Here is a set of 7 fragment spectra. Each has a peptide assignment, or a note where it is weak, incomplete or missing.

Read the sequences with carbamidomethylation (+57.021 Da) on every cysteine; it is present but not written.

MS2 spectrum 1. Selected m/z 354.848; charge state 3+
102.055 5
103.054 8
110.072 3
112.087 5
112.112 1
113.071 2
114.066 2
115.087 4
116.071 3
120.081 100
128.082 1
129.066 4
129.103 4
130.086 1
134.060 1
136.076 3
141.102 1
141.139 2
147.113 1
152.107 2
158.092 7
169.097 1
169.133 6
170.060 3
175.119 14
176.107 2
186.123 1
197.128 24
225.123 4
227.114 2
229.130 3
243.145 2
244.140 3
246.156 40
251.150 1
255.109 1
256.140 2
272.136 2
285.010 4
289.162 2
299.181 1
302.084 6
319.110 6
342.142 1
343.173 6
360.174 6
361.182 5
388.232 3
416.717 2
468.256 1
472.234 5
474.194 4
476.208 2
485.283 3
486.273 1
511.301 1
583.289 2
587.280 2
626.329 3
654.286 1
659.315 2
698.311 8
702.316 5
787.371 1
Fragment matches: y1 +R = 175.12, b3^2 +TLR = 186.12, b4 +N = 485.28, b4^2 = 243.15, y1-NH3 = 158.09, y2-H2O = 244.14, y8-H2O^2 = 472.23, b2-H2O = 197.13, b4-NH3 = 468.26, b5-NH3 = 583.29, imm(R-NH3) = 112.09
Top hit: TLRNDNSSR
Est. probability: 0.80
Other contenders: n/a

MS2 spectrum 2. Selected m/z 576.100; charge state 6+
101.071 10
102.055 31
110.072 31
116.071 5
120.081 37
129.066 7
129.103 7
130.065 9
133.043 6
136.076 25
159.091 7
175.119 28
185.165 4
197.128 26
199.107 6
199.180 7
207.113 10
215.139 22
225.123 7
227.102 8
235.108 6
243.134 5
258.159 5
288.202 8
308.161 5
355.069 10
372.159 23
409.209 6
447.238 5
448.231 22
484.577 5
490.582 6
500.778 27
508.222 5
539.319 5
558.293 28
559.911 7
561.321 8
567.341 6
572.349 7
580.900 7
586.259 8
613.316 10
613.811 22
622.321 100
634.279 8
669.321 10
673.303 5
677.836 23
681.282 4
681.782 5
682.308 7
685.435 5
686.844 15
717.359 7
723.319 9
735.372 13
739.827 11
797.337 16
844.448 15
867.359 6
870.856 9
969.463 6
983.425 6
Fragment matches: y1 +R = 175.12, y2 +L = 288.20, y3 +C = 448.23, y4 +L = 561.32, y6 +PW = 844.45, y7^2 +R = 500.78, y8^2 +D = 558.29, y9^2 +Q = 622.32, y10^2 +E = 686.84, y11^2 +P = 735.37, y11^3 = 490.58, b2 +EL = 243.13, y9-H2O^2 = 613.32, y9-NH3^2 = 613.81, y10-H2O^2 = 677.84, b2-H2O = 225.12, b3-H2O = 372.16, a1 = 102.06, a2 = 215.14, int AG = 129.07, int PE-CO = 199.11, int SF-CO = 207.11, int PE = 227.10, int SF = 235.11, imm(Q) = 101.07, imm(H) = 110.07, imm(F) = 120.08, imm(C(cam)) = 133.04, imm(W) = 159.09
Top hit: ELM(ox)DDEAGHFVHHSFVDPEQDRPWLCLR
Est. probability: 0.90
Other contenders: n/a
Intensity explained: 66%; Backbone bonds with an ion: 11 of 27; Stretches of unproven order: E1-L2, M3-D17, P23-W24

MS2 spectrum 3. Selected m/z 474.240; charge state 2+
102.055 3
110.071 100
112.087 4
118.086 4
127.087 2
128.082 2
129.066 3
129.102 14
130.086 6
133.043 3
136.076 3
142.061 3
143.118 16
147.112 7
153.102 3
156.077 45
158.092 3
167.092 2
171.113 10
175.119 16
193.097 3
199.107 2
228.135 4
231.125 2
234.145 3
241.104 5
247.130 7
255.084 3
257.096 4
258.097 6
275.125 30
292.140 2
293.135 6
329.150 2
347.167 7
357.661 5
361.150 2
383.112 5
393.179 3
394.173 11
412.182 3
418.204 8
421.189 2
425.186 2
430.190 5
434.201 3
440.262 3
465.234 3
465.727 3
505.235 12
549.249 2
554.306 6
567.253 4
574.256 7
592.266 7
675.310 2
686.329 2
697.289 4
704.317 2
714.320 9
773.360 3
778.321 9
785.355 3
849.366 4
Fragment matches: y1 +K = 147.11, y2 +S = 234.15, y3 +C = 394.17, b4 = 440.26, b5 +N = 554.31, y1-H2O = 129.10, y1-NH3 = 130.09, y7-H2O = 773.36, prec-H2O^2 = 465.23, prec-NH3^2 = 465.73, imm(R-NH3) = 112.09, imm(C(cam)) = 133.04
Top hit: RPSVNCSK
Est. probability: 0.90
Other contenders: n/a
Intensity explained: 14%; Backbone bonds with an ion: 4 of 7; Stretches of unproven order: R1-V4

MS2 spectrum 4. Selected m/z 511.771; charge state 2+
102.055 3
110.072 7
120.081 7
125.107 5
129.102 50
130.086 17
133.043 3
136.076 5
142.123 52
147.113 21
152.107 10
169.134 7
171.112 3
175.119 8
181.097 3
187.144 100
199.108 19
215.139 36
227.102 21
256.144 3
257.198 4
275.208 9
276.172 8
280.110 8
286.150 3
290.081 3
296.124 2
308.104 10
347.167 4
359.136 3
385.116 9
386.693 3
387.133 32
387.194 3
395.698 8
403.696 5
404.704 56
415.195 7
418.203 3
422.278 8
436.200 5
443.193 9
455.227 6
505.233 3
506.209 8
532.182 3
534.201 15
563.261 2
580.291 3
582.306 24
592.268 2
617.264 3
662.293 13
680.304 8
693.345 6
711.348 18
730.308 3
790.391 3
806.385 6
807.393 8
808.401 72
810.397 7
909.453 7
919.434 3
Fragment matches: y1 +K = 147.11, y2 +K = 275.21, y3 +F = 422.28, y4 +C = 582.31, y5 +E = 711.35, y6 +P = 808.40, y6^2 = 404.70, y7 +T = 909.45, y7^2 = 455.23, b2 +IT = 215.14, y1-H2O = 129.10, y1-NH3 = 130.09, y2-H2O = 257.20, y5-H2O = 693.35, y6-H2O = 790.39, y6-H2O^2 = 395.70, a2 = 187.14, int TP-CO = 171.11, int TP-H2O = 181.10, int TP = 199.11, int PE = 227.10, int FK = 276.17, int CF-CO = 280.11, int EC = 290.08, int CF = 308.10, int PEC = 387.13, int CFK = 436.20, int PECF = 534.20, int PECFK = 662.29, imm(E) = 102.06, imm(F) = 120.08, imm(C(cam)) = 133.04
Top hit: ITPECFKK
Est. probability: 0.99
Other contenders: n/a
Intensity explained: 74%; Backbone bonds with an ion: 7 of 7; Stretches of unproven order: none

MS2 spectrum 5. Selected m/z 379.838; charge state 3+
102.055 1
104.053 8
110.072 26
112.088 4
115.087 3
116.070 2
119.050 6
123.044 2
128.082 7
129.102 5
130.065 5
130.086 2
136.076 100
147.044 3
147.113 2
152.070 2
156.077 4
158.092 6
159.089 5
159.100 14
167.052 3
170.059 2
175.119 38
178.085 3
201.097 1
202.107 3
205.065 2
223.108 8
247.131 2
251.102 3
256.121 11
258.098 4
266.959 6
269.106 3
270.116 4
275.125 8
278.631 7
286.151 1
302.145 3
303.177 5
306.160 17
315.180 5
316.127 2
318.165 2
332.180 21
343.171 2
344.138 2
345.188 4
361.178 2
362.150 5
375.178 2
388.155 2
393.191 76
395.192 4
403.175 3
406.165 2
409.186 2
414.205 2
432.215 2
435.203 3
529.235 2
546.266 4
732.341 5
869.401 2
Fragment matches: y1 +R = 175.12, y2 +Q = 303.18, y3 +E = 432.22, y4 +N = 546.27, y5 +W = 732.34, y6 +H = 869.40, y6^2 = 435.20, b2 +MH = 269.11, b3 +H = 406.17, y1-NH3 = 158.09, y2-NH3 = 286.15, y3-H2O = 414.21, y4-NH3 = 529.24, b3-H2O = 388.16, imm(E) = 102.06, imm(M) = 104.05, imm(H) = 110.07, imm(R-NH3) = 112.09, imm(W) = 159.09
Top hit: MHHWNEQR
Est. probability: 0.99
Other contenders: n/a
Intensity explained: 24%; Backbone bonds with an ion: 6 of 7; Stretches of unproven order: M1-H2

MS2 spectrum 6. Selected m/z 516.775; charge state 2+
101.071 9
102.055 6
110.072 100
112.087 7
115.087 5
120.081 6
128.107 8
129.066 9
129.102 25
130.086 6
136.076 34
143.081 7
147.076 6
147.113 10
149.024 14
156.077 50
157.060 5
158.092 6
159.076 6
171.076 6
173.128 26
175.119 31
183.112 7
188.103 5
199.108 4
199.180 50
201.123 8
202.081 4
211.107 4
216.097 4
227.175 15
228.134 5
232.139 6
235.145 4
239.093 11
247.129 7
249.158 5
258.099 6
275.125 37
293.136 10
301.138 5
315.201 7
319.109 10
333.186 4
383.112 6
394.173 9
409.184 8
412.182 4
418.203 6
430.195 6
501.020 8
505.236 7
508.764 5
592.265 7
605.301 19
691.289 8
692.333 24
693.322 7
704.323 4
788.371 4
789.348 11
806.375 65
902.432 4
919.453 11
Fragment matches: y1 +R = 175.12, y2 +G = 232.14, y3 +T = 333.19, y6 +SGQ = 605.30, y7 +S = 692.33, y8 +N = 806.38, y9 +L = 919.45, b2 +IL = 227.18, y1-NH3 = 158.09, y8-H2O = 788.37, y8-NH3 = 789.35, y9-NH3 = 902.43, a2 = 199.18, imm(Q) = 101.07, imm(R-NH3) = 112.09
Top hit: ILNSSGQTGR
Est. probability: 0.99
Other contenders: n/a
Intensity explained: 32%; Backbone bonds with an ion: 7 of 9; Stretches of unproven order: S5-Q7

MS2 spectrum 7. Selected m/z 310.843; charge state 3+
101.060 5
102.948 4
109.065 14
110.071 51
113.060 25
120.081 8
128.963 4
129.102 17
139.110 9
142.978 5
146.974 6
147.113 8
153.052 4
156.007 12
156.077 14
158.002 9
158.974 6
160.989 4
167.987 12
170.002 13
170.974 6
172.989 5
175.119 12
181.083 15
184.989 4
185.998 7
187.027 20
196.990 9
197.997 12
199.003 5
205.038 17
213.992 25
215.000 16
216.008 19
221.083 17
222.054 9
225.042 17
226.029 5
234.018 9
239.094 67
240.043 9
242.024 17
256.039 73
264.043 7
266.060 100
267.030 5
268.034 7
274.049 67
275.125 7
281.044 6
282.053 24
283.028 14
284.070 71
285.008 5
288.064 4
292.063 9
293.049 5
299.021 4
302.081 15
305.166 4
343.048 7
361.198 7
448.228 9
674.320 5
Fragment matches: y1 +R = 175.12, y2 +W = 361.20, y3 +S = 448.23, y5 +PE = 674.32, b2^2 +KK = 129.10, prec-NH3^3 = 305.17
Top hit: KKPESWR
Est. probability: 0.90
Other contenders: n/a
Intensity explained: 5%; Backbone bonds with an ion: 4 of 6; Stretches of unproven order: P3-E4

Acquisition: Source species: Arabidopsis thaliana. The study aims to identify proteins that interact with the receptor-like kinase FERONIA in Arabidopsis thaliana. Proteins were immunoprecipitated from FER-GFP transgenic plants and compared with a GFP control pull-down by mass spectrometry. Digestion of the proteins employed trypsin. MS instrument: Q Exactive HF-X | fragmentation: HCD.